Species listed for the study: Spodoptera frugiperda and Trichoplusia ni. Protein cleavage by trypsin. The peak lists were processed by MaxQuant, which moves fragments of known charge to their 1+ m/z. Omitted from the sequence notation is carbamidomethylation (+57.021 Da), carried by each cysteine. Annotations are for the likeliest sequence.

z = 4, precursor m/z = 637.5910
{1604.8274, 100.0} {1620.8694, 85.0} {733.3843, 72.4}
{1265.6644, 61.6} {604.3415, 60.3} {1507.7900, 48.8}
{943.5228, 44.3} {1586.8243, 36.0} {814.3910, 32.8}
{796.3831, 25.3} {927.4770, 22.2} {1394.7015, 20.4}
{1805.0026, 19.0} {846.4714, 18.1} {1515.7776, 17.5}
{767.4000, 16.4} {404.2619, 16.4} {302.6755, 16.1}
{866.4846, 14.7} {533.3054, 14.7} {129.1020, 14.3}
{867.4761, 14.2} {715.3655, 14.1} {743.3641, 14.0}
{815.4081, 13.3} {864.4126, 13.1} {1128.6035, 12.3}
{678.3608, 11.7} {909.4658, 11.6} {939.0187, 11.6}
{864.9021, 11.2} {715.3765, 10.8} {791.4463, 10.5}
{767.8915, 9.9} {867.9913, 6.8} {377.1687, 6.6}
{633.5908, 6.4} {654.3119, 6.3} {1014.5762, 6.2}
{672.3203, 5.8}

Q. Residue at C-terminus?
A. Lysine, symbol K.

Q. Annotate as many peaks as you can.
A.
404.26,y3 +TRK
533.31,y4 +E
604.34,y5 +A
302.68,y5^2+
733.38,y6 +E
846.47,y7 +I
943.52,y8 +P
1128.60,y10 +NA
1265.66,y11 +H
1394.70,y12 +E
1507.79,y13 +L
1620.87,y14 +L
867.48,y15^2+ +I
1805.00,y16 +A
672.32,b6
743.36,b7 +A
814.39,b8 +A
927.48,b9 +I
767.40,b14^2+
1604.83,b15 +A
715.37,b20^3+
129.10,y1-H2O
715.38,y6-H2O
654.31,b6-H2O
796.38,b8-H2O
909.47,b9-H2O
1515.78,b14-H2O
1586.82,b15-H2O

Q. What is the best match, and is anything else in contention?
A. EGKEEVAAILLEHNAPIEAETRK, 99%

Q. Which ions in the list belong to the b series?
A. b6, b7, b8, b9, b14, b15 and b20.

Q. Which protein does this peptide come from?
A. Ankyrin-1-like isoform X1 (LOC113497879, A0A7E5VYS0, Trichoplusia ni), residues 538 to 560.

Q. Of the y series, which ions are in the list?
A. y3, y4, y5, y6, y7, y8, y10, y11, y12, y13, y14, y15 and y16.

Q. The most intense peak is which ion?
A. For m/z 1604.8274, the assignment is b15: the first 15 residues (EGKEEVAAILLEHNA), charge 1+.